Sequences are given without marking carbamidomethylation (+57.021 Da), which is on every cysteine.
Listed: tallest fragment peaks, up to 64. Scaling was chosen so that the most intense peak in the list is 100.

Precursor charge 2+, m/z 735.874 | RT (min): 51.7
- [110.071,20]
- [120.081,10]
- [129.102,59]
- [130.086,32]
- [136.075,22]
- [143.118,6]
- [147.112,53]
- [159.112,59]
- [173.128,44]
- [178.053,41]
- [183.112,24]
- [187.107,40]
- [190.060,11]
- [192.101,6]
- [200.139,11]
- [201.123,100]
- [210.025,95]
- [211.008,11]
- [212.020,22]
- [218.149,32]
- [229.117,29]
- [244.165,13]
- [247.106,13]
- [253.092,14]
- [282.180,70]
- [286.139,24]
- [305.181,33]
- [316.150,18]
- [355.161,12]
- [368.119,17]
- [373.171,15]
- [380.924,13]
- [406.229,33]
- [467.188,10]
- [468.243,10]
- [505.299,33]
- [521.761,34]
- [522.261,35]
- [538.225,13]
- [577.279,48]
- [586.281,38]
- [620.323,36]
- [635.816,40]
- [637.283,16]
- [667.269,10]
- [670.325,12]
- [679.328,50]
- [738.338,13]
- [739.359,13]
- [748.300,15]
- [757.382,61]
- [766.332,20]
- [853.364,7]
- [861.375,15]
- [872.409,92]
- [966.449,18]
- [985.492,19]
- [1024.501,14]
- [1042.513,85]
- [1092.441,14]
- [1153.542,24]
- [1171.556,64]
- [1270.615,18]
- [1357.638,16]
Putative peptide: ISVEGIDHDVTSAK
ID confidence: confident
Next best: none
Elemental formula: C62H103N17O24 | Share of listed intensity explained: 77% | Backbone bonds with an ion: 13 of 13 | Protein match: Carboxypeptidase E (CPE, P16870) | Residues: 393-406 | Observed mass: 1469.733 Da | Cleavage: one end was not made by the enzyme | Stretches of unproven order: none
Annotation: b2 201.123 | y8 872.409 | y10 1042.513 | b3-18 282.180 | y11 1171.556 | y7 757.382 | y1-18 129.102 | internal-SV-28 159.112 | y1 147.112 | y13(2+) 679.328 | y11-18(2+) 577.279 | a2 173.128 | internal-SV 187.107 | y12(2+) 635.816 | y11(2+) 586.281 | y6 620.323 | y10(2+)+i 522.261 | y10(2+) 521.761 | y4 406.229 | y5 505.299 | y3 305.181 | y1-17 130.086 | y2 218.149 | internal-VE 229.117 | b2-18 183.112 | internal-VEG 286.139 | y11-18 1153.542 | imm. H 110.071 | y9 985.492 | internal-SVE 316.150 | b9 966.449 | y12 1270.615 | internal-DHD 368.119 | internal-SVEG 373.171 | y10-18 1024.501 | internal-DH 253.092 | y13-18(2+) 670.325 | y2-18 200.139 | b5-18 468.243 | internal-DHDV 467.188

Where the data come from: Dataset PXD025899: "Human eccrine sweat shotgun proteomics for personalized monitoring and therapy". The sample was prepared from Homo sapiens. Experimental condition: run type: pooled QC. The digestion used trypsin. Which instrument and fragmentation? Q Exactive Plus and HCD.